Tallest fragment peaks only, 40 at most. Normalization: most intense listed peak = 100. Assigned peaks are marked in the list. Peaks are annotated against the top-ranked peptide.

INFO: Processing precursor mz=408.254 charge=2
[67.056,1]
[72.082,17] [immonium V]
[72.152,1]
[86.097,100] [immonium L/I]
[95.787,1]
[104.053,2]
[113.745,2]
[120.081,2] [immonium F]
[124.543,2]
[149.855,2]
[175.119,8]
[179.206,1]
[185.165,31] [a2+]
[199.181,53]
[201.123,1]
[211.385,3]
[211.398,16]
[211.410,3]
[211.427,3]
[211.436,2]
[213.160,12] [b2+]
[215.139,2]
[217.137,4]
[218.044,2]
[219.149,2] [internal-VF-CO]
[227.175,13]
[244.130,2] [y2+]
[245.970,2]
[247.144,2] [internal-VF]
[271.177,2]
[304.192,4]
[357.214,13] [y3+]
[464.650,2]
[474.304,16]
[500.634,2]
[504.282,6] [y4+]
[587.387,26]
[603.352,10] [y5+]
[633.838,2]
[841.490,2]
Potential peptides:
  LVVFLN(-nh3)K, 0.35
  other, 0.65
Neutral mass: 814.493 Da

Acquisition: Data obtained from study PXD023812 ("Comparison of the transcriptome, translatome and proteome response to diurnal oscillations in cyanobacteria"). This sample is of Synechocystis sp. PCC 6803 substr. GT-I origin. Sample conditions: strain: PCC 6803 substrain GT-I; material: cells; medium: BG-11; setting: turbidostat photobioreactor, artificial day-night light regime, 7% CO2. Cleaved with trypsin. The peptide ions were fragmented by HCD; the mass spectrometer was Q Exactive HF.